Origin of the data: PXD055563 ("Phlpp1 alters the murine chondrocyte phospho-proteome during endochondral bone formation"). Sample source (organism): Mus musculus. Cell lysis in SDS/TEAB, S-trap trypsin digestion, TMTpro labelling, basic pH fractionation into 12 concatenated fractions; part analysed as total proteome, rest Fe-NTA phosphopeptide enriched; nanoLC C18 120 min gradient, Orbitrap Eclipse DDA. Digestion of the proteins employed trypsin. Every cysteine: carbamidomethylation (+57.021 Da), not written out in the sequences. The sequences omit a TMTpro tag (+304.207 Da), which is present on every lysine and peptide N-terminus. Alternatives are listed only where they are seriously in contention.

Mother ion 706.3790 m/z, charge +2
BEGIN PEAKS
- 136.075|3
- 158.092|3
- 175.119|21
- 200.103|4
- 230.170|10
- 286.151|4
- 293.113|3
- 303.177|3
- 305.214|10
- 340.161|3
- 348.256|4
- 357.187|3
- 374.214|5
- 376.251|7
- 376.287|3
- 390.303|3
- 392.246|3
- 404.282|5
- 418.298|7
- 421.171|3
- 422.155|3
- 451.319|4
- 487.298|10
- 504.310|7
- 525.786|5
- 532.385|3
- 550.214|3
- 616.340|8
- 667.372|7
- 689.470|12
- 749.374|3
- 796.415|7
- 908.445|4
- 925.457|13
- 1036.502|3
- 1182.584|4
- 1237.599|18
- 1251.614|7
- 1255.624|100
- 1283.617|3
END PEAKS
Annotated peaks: 175.119 y1 +R, 303.177 y2 +Q, 374.214 y3 +A, 487.298 y4 +I, 616.340 y5 +E, 908.445 y7 +YE, 1036.502 y8 +Q, 376.251 b1 +A, 504.310 b2 +Q, 667.372 b3 +Y, 796.415 b4 +E, 925.457 b5 +E, 158.092 y1-17, 286.151 y2-17, 357.187 y3-17, 348.256 a1, 421.171 internal QYE, 422.155 internal YEE, 550.214 internal QYEE, 136.075 imm(Y), 305.214 intact tag
Putative peptide: AQYEEIAQR
Confidence: 99%
Mods: only the fixed ones
Chemical formula: C55[13C]7H99N15[15N]2O20
Precursor mass error: +0.5 ppm
Explained intensity: 40%
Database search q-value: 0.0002